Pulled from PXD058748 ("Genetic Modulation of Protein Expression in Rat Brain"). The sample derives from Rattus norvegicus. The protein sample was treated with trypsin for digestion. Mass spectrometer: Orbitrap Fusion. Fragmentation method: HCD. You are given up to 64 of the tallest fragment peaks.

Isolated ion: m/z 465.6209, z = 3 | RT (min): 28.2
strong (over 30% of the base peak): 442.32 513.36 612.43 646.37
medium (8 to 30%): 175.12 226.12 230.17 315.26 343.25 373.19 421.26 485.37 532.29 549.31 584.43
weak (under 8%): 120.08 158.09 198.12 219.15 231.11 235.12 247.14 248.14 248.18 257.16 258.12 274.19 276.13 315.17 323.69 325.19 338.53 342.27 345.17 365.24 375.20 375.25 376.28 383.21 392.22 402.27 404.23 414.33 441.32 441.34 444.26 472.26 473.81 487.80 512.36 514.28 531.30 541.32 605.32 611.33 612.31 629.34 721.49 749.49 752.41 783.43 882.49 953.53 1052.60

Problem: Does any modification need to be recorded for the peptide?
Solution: Yes, this peptide carries a TMT 6/10/11-plex tag on the N-terminus.

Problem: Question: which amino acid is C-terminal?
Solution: The residue is arginine (R).

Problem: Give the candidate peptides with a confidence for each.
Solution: (tmt)-IVAVHPQFVR, probability 0.99

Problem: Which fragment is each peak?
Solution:
m/z 175.12: y1+
m/z 274.19: y2+
m/z 421.26: y3+
m/z 549.31: y4+
m/z 646.37: y5+
m/z 323.69: y5++
m/z 783.43: y6+
m/z 392.22: y6++
m/z 882.49: y7+
m/z 953.53: y8+
m/z 1052.60: y9+
m/z 343.25: b1+
m/z 442.32: b2+
m/z 513.36: b3+
m/z 612.43: b4+
m/z 749.49: b5+
m/z 375.25: b5++
m/z 487.80: b7++
m/z 158.09: y1-NH3+
m/z 257.16: y2-NH3+
m/z 404.23: y3-NH3+
m/z 531.30: y4-H2O+
m/z 532.29: y4-NH3+
m/z 629.34: y5-NH3+
m/z 315.17: y5-NH3++
m/z 315.26: a1+
m/z 414.33: a2+
m/z 485.37: a3+
m/z 584.43: a4+
m/z 721.49: a5+
m/z 198.12: int. PQ-CO
m/z 219.15: int. FV-CO
m/z 226.12: int. PQ
m/z 235.12: int. HP
m/z 247.14: int. FV
m/z 248.14: int. QF-CO
m/z 276.13: int. QF
m/z 373.19: int. PQF
m/z 375.20: int. QFV
m/z 472.26: int. PQFV
m/z 120.08: immonium F
m/z 230.17: intact tag

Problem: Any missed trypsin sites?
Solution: Zero missed sites.

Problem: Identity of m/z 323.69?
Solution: m/z 323.69 is y5++: the last 5 residues (PQFVR), charge 2+.

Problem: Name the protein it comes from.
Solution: Vacuolar protein sorting-associated protein 41 homolog (Vps41, A0A8I5ZWM9), residues 145 to 154; the same sequence is also encoded elsewhere (other genes: 1).

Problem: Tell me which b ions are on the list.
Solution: b1, b2, b3, b4, b5 and b7.